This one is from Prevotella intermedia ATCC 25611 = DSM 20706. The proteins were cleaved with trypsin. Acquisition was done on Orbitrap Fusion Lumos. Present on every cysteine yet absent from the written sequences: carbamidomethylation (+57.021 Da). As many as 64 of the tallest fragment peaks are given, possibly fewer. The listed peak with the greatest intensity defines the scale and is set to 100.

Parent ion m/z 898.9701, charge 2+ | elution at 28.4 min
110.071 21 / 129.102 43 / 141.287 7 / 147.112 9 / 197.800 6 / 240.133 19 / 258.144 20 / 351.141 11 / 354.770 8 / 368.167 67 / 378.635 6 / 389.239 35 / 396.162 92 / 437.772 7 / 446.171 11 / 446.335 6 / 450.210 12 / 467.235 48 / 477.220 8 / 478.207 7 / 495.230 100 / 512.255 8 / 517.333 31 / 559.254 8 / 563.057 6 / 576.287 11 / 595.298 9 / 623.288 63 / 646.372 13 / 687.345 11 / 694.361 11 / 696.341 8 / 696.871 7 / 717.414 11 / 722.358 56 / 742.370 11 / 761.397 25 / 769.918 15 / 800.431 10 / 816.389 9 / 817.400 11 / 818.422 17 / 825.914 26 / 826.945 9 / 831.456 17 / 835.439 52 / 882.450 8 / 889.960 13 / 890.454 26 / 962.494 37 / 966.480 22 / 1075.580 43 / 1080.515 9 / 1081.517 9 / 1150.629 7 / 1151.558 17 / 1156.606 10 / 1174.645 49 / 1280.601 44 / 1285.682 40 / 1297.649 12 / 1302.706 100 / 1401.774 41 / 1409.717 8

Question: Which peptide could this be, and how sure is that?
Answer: SGNHVQVIMNAEKLEK [99%]

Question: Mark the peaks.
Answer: {"147.112": "y1", "389.239": "y3", "517.333": "y4", "646.372": "y5", "717.414": "y6", "831.456": "y7", "962.494": "y8", "1075.580": "y9", "1174.645": "y10", "1302.706": "y11", "1401.774": "y12", "769.918": "y13^2+", "826.945": "y14^2+", "396.162": "b4", "495.230": "b5", "623.288": "b6", "722.358": "b7", "835.439": "b8", "966.480": "b9", "1080.515": "b10", "1151.558": "b11", "576.287": "b11^2+", "1280.601": "b12", "761.397": "b14^2+", "825.914": "b15^2+", "129.102": "y1-18", "258.144": "y2-18", "1285.682": "y11-17", "477.220": "b5-18", "478.207": "b5-17", "696.341": "b13-17^2+", "817.400": "b15-17^2+", "368.167": "a4", "467.235": "a5", "694.361": "a7", "889.960": "precursor-18^2+", "890.454": "precursor-17^2+", "446.171": "int. MNAE", "110.071": "imm(H)", "1081.517": "b10 isotope"}

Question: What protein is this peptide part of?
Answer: Peptidase M16 (CUC04_10990, A0A2G9IDH9), residues 924 to 939 (other genes whose proteins hold it: 13).